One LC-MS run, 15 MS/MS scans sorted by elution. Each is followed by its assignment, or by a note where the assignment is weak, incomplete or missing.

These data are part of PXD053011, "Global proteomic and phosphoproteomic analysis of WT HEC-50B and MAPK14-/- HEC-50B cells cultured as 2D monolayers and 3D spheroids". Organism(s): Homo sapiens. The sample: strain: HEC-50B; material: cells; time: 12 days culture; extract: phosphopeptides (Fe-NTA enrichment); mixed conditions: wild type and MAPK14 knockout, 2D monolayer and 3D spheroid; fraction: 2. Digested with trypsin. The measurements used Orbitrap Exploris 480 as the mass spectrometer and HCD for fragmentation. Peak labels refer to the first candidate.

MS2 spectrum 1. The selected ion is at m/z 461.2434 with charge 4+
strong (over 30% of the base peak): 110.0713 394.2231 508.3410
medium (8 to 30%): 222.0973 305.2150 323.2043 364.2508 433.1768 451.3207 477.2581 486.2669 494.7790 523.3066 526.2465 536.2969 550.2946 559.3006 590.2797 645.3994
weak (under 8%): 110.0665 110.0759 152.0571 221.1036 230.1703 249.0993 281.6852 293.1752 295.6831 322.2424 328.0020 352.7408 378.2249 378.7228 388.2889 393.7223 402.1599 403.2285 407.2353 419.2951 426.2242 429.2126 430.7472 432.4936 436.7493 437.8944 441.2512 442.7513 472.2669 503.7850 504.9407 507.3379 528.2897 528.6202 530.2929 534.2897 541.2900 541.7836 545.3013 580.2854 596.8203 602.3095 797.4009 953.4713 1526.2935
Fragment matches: [(110.0713, "imm. H"), (508.3410, "y2"), (394.2231, "b4-H3PO4++"), (550.2946, "b7-H3PO4++"), (323.2043, "y3++"), (305.2150, "cleaved tag"), (451.3207, "y1"), (486.2669, "b6-H3PO4++"), (590.2797, "b7-H2O++"), (645.3994, "y3"), (526.2465, "b6-H2O++"), (436.7493, "p-H3PO4++++"), (378.7228, "y4-NH3++"), (430.7472, "y5++"), (442.7513, "b5-H3PO4++"), (295.6831, "b2++")]
Peptide candidates:
1. (tmtpro)-REQS(ph)PSQHGK(tmtpro), probability 99%
Precursor mass error: +0.2 ppm; From protein: Calmodulin-regulated spectrin-associated protein 1 (CAMSAP1, Q5T5Y3)

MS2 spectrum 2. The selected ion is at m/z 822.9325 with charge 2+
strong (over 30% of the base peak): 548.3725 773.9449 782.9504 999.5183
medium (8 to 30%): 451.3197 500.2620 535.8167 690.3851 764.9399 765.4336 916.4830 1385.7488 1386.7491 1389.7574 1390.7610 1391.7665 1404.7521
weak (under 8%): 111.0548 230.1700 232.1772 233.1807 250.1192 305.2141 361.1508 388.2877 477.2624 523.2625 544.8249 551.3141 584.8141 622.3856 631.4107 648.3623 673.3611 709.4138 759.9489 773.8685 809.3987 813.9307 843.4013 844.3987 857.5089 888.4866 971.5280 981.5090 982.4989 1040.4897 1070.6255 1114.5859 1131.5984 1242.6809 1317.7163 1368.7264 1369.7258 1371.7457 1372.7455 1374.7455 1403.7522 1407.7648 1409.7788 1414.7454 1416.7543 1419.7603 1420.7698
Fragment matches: [(773.9449, "p-H3PO4++"), (999.5183, "b7-H3PO4"), (548.3725, "y2"), (690.3851, "b4"), (916.4830, "b6"), (535.8167, "y7-H3PO4++"), (500.2620, "b7-H3PO4++"), (451.3197, "y1"), (305.2141, "cleaved tag"), (477.2624, "b2"), (631.4107, "y3-H3PO4"), (1070.6255, "y7-H3PO4"), (857.5089, "y5-H3PO4"), (888.4866, "a6"), (673.3611, "b4-NH3"), (813.9307, "p-H2O++")]
Peptide candidates:
1. (tmtpro)-GDGRPET(ph)PK(tmtpro), probability 99%
Precursor mass error: -1.5 ppm; From protein: Nipped-B-like protein (NIPBL, Q6KC79)

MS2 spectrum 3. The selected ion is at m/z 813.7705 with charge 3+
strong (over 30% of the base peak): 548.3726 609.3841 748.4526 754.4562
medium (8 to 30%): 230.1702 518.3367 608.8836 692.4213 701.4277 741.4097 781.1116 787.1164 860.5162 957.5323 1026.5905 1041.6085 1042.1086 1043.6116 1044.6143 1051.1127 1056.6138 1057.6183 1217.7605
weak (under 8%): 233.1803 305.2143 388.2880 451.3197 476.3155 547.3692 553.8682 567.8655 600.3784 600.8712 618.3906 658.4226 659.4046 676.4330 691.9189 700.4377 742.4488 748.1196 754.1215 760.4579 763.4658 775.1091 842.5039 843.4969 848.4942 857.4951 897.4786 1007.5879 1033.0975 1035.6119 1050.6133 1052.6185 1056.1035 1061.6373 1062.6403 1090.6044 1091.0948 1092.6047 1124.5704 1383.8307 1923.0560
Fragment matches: [(609.3841, "b6-H3PO4++"), (548.3726, "y2"), (860.5162, "y5"), (781.1116, "p-H3PO4+++"), (1217.7605, "b6-H3PO4"), (1026.5905, "y7-H3PO4"), (741.4097, "b8-H3PO4++"), (518.3367, "b2"), (305.2143, "cleaved tag"), (567.8655, "b5++"), (659.4046, "y3-NH3"), (451.3197, "y1"), (842.5039, "y5-H2O"), (676.4330, "y3"), (763.4658, "y4"), (1124.5704, "y7"), (843.4969, "y5-NH3"), (658.4226, "y3-H2O"), (897.4786, "b11-H3PO4++")]
Peptide candidates:
1. (tmtpro)-GRPSK(tmtpro)T(ph)PS(ph)PSQPK(tmtpro), probability 99%
Precursor mass error: -0.4 ppm; From protein: Sister chromatid cohesion protein PDS5 homolog B (PDS5B, Q9NTI5)

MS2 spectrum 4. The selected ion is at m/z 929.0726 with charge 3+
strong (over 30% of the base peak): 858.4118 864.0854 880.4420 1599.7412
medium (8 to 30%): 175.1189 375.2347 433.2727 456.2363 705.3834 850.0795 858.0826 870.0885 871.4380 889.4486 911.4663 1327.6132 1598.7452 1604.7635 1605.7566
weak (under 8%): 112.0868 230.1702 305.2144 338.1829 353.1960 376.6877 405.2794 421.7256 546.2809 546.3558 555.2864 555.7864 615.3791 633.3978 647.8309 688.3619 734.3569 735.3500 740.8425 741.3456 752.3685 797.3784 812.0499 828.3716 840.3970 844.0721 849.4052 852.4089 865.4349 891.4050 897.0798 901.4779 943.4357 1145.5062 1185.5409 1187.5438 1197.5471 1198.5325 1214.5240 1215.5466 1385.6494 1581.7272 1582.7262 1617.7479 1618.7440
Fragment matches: [(456.2363, "b5-H3PO4++"), (705.3834, "b3"), (175.1189, "y1"), (911.4663, "b5-H3PO4"), (1215.5466, "y9"), (752.3685, "y5"), (1582.7262, "y13-H3PO4 isotope"), (353.1960, "b3++"), (741.3456, "y12-H3PO4++ isotope"), (1581.7272, "y13-H3PO4"), (555.7864, "b7-H3PO4++ isotope"), (555.2864, "b7-H3PO4++"), (734.3569, "y5-H2O"), (305.2144, "cleaved tag"), (338.1829, "y2"), (740.8425, "y12-H3PO4++"), (688.3619, "b3-NH3"), (112.0868, "imm. R-NH3"), (376.6877, "y5++"), (421.7256, "b4++")]
Peptide candidates:
1. (tmtpro)-ERDHS(ph)PTPS(ph)VFNSDEERYR, probability 55%
2. (tmtpro)-ERDHS(ph)PTPSVFNS(ph)DEERYR, probability 40%
From protein: Pre-mRNA 3'-end-processing factor FIP1 (FIP1L1, Q6UN15)

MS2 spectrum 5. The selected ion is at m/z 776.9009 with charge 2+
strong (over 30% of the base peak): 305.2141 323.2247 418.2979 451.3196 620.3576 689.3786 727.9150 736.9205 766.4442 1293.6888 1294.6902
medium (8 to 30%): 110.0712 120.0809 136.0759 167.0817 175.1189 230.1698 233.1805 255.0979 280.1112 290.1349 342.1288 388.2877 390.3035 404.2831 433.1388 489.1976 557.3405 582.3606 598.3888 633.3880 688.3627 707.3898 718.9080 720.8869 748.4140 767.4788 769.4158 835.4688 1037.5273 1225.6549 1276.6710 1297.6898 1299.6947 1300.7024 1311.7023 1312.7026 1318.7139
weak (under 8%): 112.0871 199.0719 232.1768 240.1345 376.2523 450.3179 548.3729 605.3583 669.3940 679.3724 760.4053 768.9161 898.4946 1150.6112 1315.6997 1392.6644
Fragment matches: [(727.9150, "p-H3PO4++"), (451.3196, "y1"), (766.4442, "y4"), (689.3786, "b4-H3PO4"), (305.2141, "cleaved tag"), (620.3576, "b3"), (418.2979, "b1"), (835.4688, "y5-H3PO4"), (390.3035, "a1"), (582.3606, "y2"), (1037.5273, "y7-H3PO4"), (669.3940, "y3")]
Peptide candidates:
1. (tmtpro)-LSDS(ph)PSMK(tmtpro), probability 99%
Precursor mass error: +0.5 ppm; From protein: Polymerase delta-interacting protein 3 (POLDIP3, Q9BY77)

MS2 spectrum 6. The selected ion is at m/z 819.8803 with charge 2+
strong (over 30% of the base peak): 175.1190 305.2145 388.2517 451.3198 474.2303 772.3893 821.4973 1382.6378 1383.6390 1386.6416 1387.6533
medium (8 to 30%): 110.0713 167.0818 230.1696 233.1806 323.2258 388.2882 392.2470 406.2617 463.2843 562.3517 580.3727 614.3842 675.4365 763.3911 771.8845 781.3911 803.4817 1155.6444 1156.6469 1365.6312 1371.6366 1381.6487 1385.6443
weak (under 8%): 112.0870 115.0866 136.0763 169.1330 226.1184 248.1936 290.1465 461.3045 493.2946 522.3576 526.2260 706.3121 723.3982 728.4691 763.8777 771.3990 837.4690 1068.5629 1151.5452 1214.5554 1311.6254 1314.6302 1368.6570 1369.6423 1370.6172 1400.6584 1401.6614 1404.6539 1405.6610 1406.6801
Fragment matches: [(175.1190, "y1"), (474.2303, "y4"), (305.2145, "cleaved tag"), (562.3517, "b3"), (463.2843, "b2"), (392.2470, "b1"), (675.4365, "b4"), (136.0763, "imm. Y"), (706.3121, "y6-H3PO4"), (112.0870, "imm. R-NH3"), (290.1465, "y2")]
Peptide candidates:
1. (tmtpro)-SAVLC(cam)YS(ph)PSDR, probability 98%
Precursor mass error: +0.9 ppm; From protein: Ankyrin repeat and LEM domain-containing protein 2 (ANKLE2, Q86XL3)

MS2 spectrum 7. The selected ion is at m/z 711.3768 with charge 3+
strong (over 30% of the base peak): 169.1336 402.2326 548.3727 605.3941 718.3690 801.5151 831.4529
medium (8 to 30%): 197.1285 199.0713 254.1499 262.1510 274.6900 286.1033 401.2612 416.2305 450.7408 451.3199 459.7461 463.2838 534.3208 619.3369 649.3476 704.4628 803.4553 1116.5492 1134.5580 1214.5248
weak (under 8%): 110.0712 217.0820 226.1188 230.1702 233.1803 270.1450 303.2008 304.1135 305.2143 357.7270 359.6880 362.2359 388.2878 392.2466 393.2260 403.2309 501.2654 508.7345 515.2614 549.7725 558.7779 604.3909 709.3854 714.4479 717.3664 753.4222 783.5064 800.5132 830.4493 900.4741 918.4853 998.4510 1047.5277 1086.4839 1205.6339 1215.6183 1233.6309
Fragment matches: [(605.3941, "y3"), (801.5151, "y5"), (718.3690, "b5-H3PO4"), (831.4529, "b6-H3PO4"), (548.3727, "y2"), (169.1336, "internal VP-CO"), (534.3208, "b3"), (286.1033, "internal SES-H2O"), (451.3199, "y1"), (649.3476, "b4"), (704.4628, "y4"), (401.2612, "y5++"), (197.1285, "internal VP"), (1214.5248, "b9-H2O"), (463.2838, "b2"), (274.6900, "y2++"), (199.0713, "internal SE-H2O"), (254.1499, "internal PVG"), (1134.5580, "b9-H3PO4"), (392.2466, "b1"), (217.0820, "internal SE"), (918.4853, "b7-H3PO4"), (998.4510, "b7-H2O"), (305.2143, "cleaved tag"), (1047.5277, "b8-H3PO4"), (303.2008, "y3++"), (304.1135, "internal SES"), (1233.6309, "b10-H3PO4")]
Peptide candidates:
1. (tmtpro)-SAADS(ph)ISESVPVGPK(tmtpro), probability 99%
Precursor mass error: +1.2 ppm; From protein: Ubiquitin carboxyl-terminal hydrolase 5 (USP5, P45974)

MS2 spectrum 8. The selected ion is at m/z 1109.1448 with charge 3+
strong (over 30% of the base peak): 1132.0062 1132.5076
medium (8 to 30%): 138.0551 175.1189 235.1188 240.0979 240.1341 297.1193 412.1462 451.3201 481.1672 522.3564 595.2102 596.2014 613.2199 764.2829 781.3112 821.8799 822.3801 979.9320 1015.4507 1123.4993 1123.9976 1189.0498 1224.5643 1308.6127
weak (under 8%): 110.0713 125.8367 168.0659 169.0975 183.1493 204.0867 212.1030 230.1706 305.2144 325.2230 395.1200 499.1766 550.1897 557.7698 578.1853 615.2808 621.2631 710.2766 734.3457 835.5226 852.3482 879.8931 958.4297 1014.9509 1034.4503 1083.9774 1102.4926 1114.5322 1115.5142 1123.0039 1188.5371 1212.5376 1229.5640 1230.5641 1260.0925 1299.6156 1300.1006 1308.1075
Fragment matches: [(1132.0062, "y19++"), (613.2199, "b6-H3PO4"), (412.1462, "b4-H3PO4"), (1123.9976, "y19-NH3++ isotope"), (822.3801, "y13++ isotope"), (240.0979, "b2-H3PO4"), (781.3112, "b8-H3PO4"), (240.1341, "internal PAA"), (1123.4993, "y19-NH3++"), (821.8799, "y13++"), (297.1193, "b3-H3PO4"), (175.1189, "y1"), (710.2766, "b7-H3PO4"), (499.1766, "b5-H3PO4"), (615.2808, "y9++"), (110.0713, "imm. H"), (621.2631, "internal PHAAED"), (1114.5322, "y8"), (1230.5641, "y9 isotope"), (958.4297, "y7"), (1229.5640, "y9"), (557.7698, "y8++"), (1308.1075, "y23++"), (852.3482, "b9-H3PO4"), (1014.9509, "y17++"), (1123.0039, "y19-H2O++"), (1212.5376, "y9-NH3")]
Peptide candidates:
1. (ac)-S(ph)QGDSNPAAIPHAAEDIQGDDRWMSQHNR, probability 98%
Precursor mass error: +3.7 ppm; From protein: Platelet-activating factor acetylhydrolase IB subunit alpha2 (PAFAH1B2, P68402)

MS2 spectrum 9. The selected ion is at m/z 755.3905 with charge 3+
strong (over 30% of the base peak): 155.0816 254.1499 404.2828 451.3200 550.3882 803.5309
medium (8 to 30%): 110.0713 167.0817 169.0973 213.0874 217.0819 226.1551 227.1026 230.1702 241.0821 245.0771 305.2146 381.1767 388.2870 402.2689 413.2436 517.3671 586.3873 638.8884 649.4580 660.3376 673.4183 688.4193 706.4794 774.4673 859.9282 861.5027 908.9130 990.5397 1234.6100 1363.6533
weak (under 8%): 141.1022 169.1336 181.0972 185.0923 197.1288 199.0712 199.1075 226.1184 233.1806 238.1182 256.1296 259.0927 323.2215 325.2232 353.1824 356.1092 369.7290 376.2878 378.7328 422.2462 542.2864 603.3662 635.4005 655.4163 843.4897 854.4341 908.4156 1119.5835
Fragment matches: [(550.3882, "y2"), (451.3200, "y1"), (803.5309, "y5"), (155.0816, "internal PG"), (404.2828, "b1"), (254.1499, "internal PGV"), (706.4794, "y4"), (402.2689, "y5++"), (305.2146, "cleaved tag"), (774.4673, "b5-H3PO4"), (517.3671, "b2"), (649.4580, "y3"), (1234.6100, "b9-H3PO4"), (1363.6533, "b10-H3PO4"), (673.4183, "b4-H3PO4"), (990.5397, "b7-H3PO4"), (586.3873, "b3-H3PO4"), (245.0771, "internal ED"), (227.1026, "internal EP"), (861.5027, "b6-H3PO4"), (217.0819, "internal SE"), (241.0821, "internal EE-H2O"), (376.2878, "a1"), (1119.5835, "b8-H3PO4"), (199.0712, "internal SE-H2O"), (259.0927, "internal EE"), (199.1075, "internal EP-CO"), (854.4341, "b5-H2O")]
Peptide candidates:
1. (tmtpro)-VLS(ph)STSEEDEPGVVK(tmtpro), probability 70%
2. (tmtpro)-VLSS(ph)TSEEDEPGVVK(tmtpro), probability 20%
3. (tmtpro)-VLSST(ph)SEEDEPGVVK(tmtpro), probability 5%
From protein: Nuclear receptor coactivator 7 (NCOA7, Q8NI08)

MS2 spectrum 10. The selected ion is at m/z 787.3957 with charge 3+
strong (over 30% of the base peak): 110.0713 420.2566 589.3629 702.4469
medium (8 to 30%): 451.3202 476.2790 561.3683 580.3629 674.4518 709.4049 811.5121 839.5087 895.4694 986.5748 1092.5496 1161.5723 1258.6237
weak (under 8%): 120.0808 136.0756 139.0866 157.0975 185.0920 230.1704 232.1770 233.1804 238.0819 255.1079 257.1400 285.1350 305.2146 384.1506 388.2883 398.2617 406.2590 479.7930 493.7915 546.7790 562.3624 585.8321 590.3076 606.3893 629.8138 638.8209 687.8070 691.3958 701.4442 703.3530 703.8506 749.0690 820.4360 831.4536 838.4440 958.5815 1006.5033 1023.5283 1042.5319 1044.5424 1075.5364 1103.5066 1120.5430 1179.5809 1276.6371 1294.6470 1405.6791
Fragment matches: [(702.4469, "b4"), (110.0713, "imm. H"), (589.3629, "b3"), (420.2566, "b5++"), (839.5087, "b5"), (451.3202, "y1"), (476.2790, "b2"), (895.4694, "y5"), (580.3629, "y2"), (1092.5496, "y7-H3PO4"), (561.3683, "a3"), (674.4518, "a4"), (709.4049, "y3"), (811.5121, "a5"), (986.5748, "b6"), (838.4440, "y4"), (305.2146, "cleaved tag"), (958.5815, "a6"), (1276.6371, "y9-H3PO4"), (493.7915, "b6++"), (120.0808, "imm. F"), (285.1350, "internal HF"), (257.1400, "internal HF-CO"), (691.3958, "y3-H2O"), (1179.5809, "y8-H3PO4"), (546.7790, "y7-H3PO4++"), (1006.5033, "y6-NH3"), (1023.5283, "y6"), (185.0920, "internal PS"), (687.8070, "y9++"), (157.0975, "internal PS-CO"), (585.8321, "b8++"), (638.8209, "y9-H3PO4++"), (820.4360, "y4-H2O")]
Peptide candidates:
1. (tmtpro)-GNLLHFPSS(ph)QGEEEK(tmtpro), probability 98%
Precursor mass error: -2.3 ppm; From protein: TP53-binding protein 1 (TP53BP1, Q12888)

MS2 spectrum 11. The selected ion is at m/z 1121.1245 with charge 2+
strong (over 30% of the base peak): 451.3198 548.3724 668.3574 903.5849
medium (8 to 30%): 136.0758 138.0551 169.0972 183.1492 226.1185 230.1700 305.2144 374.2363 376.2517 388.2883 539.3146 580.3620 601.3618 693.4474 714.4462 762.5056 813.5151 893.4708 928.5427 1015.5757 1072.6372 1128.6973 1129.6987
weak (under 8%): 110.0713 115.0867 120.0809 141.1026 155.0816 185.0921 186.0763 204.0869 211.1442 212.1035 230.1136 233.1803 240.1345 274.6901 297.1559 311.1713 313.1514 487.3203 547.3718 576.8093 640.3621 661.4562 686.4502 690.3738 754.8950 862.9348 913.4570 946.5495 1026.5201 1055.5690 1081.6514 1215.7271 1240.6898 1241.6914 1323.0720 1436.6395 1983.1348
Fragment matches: [(451.3198, "y1"), (903.5849, "y5"), (305.2144, "cleaved tag"), (928.5427, "b6-H3PO4"), (580.3620, "y2"), (601.3618, "b3-H3PO4"), (693.4474, "y3"), (714.4462, "b4-H3PO4"), (813.5151, "b5-H3PO4"), (1129.6987, "y7 isotope"), (1128.6973, "y7"), (1015.5757, "b7-H3PO4"), (1215.7271, "y8"), (487.3203, "b2-H3PO4"), (313.1514, "internal SPQ"), (1026.5201, "b6"), (1240.6898, "b9-H3PO4")]
Peptide candidates:
1. (tmtpro)-S(ph)LNLVDSPQPLLEK(tmtpro), probability 99%
Precursor mass error: +1.3 ppm; From protein: Phosphorylase b kinase regulatory subunit alpha, liver isoform (PHKA2, P46019)

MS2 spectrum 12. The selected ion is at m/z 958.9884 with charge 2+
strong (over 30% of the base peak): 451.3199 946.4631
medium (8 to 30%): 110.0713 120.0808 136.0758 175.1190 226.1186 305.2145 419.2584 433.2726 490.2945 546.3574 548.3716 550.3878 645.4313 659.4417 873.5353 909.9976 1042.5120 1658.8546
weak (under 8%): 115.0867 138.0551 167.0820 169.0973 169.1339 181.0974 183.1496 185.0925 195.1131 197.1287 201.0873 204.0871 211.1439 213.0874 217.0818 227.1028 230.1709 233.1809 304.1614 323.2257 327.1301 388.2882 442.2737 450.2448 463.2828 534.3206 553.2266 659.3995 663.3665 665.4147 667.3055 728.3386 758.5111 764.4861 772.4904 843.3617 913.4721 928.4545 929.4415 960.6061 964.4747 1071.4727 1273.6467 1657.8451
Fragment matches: [(946.4631, "y8-H3PO4"), (873.5353, "b5"), (433.2726, "b1"), (120.0808, "imm. F"), (909.9976, "p-H3PO4++"), (546.3574, "b2"), (305.2145, "cleaved tag"), (175.1190, "y1"), (659.4417, "b3"), (304.1614, "y2"), (667.3055, "y5"), (1273.6467, "y11-H3PO4"), (758.5111, "b4")]
Peptide candidates:
1. (tmtpro)-QIIVDPLS(ph)FSEER, probability 95%
Precursor mass error: +0.3 ppm; From protein: Catenin alpha-1 (CTNNA1, P35221)

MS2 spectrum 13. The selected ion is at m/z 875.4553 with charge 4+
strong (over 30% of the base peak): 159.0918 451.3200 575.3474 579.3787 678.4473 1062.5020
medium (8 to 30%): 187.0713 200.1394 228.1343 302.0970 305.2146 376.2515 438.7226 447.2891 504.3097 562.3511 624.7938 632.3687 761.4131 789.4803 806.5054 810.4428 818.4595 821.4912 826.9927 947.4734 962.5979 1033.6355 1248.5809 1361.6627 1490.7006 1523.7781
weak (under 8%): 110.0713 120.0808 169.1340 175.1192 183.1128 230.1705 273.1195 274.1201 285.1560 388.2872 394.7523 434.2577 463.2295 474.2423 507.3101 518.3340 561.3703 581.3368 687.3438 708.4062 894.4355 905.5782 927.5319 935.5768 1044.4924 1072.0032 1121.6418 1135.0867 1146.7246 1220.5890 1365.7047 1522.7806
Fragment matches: [(1062.5020, "b9"), (159.0918, "imm. W"), (579.3787, "y2"), (451.3200, "y1"), (678.4473, "y3"), (575.3474, "b4"), (806.5054, "y4"), (200.1394, "internal VQ-CO"), (962.5979, "y6"), (562.3511, "y2-NH3"), (632.3687, "b5"), (761.4131, "b6"), (947.4734, "b8"), (1248.5809, "b10"), (376.2515, "b1"), (1033.6355, "y7"), (228.1343, "internal VQ"), (789.4803, "y4-NH3"), (504.3097, "b3"), (302.0970, "internal GED"), (447.2891, "b2"), (1490.7006, "b12"), (1361.6627, "b11"), (305.2146, "cleaved tag"), (187.0713, "internal GE"), (285.1560, "internal GVQ"), (1146.7246, "y8"), (561.3703, "y2-H2O"), (1044.4924, "b9-H2O"), (1220.5890, "a10"), (905.5782, "y5"), (273.1195, "internal SGQ")]
Peptide candidates:
1. (tmtpro)-AAGAGEDADWLEGGS(ph)PVSGQLLAGVQVQK(tmtpro), probability 75%
2. (tmtpro)-AAGAGEDADWLEGGSPVS(ph)GQLLAGVQVQK(tmtpro), probability 15%
From protein: Structure-specific endonuclease subunit SLX4 (SLX4, Q8IY92)

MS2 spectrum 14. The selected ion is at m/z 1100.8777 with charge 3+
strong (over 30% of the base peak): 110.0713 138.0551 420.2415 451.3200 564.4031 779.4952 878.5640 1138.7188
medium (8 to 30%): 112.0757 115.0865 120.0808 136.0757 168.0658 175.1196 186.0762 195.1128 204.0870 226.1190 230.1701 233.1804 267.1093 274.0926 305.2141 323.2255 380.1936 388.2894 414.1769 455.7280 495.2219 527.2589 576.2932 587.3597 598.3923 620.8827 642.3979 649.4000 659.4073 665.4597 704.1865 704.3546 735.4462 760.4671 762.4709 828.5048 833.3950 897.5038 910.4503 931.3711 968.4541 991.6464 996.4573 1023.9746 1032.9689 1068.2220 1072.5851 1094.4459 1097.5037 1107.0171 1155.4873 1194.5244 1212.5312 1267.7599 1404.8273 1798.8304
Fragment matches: [(451.3200, "y1"), (110.0713, "imm. H"), (779.4952, "y4"), (878.5640, "y5"), (420.2415, "b1"), (1138.7188, "y7"), (564.4031, "y2"), (991.6464, "y6"), (665.4597, "y3"), (1267.7599, "y8"), (120.0808, "imm. F"), (136.0757, "imm. Y"), (305.2141, "cleaved tag"), (833.3950, "b5-H3PO4"), (576.2932, "b3-H3PO4"), (931.3711, "b5"), (1032.9689, "b16-H3PO4++"), (968.4541, "b15-H3PO4++"), (1212.5312, "b8-H3PO4"), (704.3546, "b4-H3PO4"), (1097.5037, "b7-H3PO4"), (380.1936, "internal LHE"), (527.2589, "internal LHEF"), (762.4709, "y4-NH3"), (996.4573, "b6-H3PO4"), (1404.8273, "y9"), (267.1093, "internal HE"), (414.1769, "internal HEF"), (1155.4873, "b17++"), (1094.4459, "b6"), (495.2219, "internal DLHE"), (1068.2220, "p-H3PO4+++"), (1798.8304, "b14-H3PO4")]
Peptide candidates:
1. (tmtpro)-DSS(ph)QEYTDSTGIDLHEFLVNTLK(tmtpro), probability 75%
2. (tmtpro)-DS(ph)SQEYTDSTGIDLHEFLVNTLK(tmtpro), probability 20%

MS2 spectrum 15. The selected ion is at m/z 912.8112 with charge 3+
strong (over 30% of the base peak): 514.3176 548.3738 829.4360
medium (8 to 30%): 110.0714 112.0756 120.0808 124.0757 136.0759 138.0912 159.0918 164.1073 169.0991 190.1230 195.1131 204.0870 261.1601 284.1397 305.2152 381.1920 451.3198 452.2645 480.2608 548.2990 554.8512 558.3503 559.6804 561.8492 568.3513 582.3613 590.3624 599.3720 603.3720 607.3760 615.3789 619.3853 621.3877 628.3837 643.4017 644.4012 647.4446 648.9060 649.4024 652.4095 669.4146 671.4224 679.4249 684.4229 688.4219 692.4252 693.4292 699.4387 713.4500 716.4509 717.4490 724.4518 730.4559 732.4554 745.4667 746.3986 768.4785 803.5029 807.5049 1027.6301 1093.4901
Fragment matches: [(548.3738, "y2"), (514.3176, "y6++"), (829.4360, "b5-H3PO4"), (159.0918, "imm. W"), (451.3198, "y1"), (1027.6301, "y6"), (548.2990, "b2"), (1093.4901, "b7-H2O"), (480.2608, "internal PPWV"), (305.2152, "cleaved tag"), (628.3837, "y8++"), (381.1920, "internal PPW"), (647.4446, "y3"), (746.3986, "b4")]
Peptide candidates:
1. (tmtpro)-NEPTT(ph)PSWLADIPPWVPK(tmtpro), probability 85%
2. another sequence or form, probability 15%
Precursor mass error: -3.8 ppm; From protein: Microtubule-associated protein 1A (MAP1A, P78559)